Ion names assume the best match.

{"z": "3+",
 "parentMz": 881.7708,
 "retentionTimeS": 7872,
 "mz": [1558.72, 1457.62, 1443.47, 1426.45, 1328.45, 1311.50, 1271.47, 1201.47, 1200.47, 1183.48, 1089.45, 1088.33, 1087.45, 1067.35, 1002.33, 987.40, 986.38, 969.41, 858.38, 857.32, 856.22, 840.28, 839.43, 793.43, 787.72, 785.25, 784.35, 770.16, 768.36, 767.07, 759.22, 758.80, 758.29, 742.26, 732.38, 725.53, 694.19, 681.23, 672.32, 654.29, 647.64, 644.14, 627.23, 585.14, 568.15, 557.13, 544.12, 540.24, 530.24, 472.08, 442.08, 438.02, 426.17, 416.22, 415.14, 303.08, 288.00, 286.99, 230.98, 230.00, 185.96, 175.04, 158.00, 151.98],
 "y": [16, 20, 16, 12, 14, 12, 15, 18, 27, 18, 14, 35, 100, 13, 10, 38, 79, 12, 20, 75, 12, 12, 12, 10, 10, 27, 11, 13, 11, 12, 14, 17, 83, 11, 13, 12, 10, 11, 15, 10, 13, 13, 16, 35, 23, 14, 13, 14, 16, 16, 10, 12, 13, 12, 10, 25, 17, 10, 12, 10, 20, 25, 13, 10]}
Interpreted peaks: y2^2 (151.98), a2 or y1-NH3 (158.00), y1 (175.04), b2 (185.96), y2 (303.08), b4 (415.14), y3 (416.22), b5 (472.08), y4 (530.24), a6 (557.13), b6-NH3 (568.15), b6 (585.14), y5-NH3 (627.23), y5 or a7 (644.14), b7 (672.32), y6 (758.29), b8 (785.25), y7-H2O or b9-NH3 (839.43), b9 (856.22), y7 (857.32), y7+i (858.38), y8-NH3 (969.41), y8 (986.38), y8+i (987.40), b11-H2O (1067.35), y9 (1087.45), y9+i (1088.33), y10-NH3 (1183.48), y10 (1200.47), y10+i (1201.47), y11 (1271.47), y12 (1328.45), b15 (1443.47), y13 (1457.62), y14 (1558.72)
ID: NANDGISLAQTTEGALTEVNNNLQR (prob. 99%)
Mods: none
Formula: C107H179N35O43
Monoisotopic mass: 2642.2896 Da
Mass error: +0.4 ppm
Matched intensity: 73%
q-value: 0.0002
Observed mass: 2642.291 Da

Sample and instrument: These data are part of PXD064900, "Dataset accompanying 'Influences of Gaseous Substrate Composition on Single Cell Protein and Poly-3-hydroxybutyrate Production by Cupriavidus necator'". This one is from Cupriavidus necator H16. The digesting enzyme was trypsin. Note that the instrument was Orbitrap Fusion Lumos. Fragment masses are of low resolution, good to about 0.5 m/z.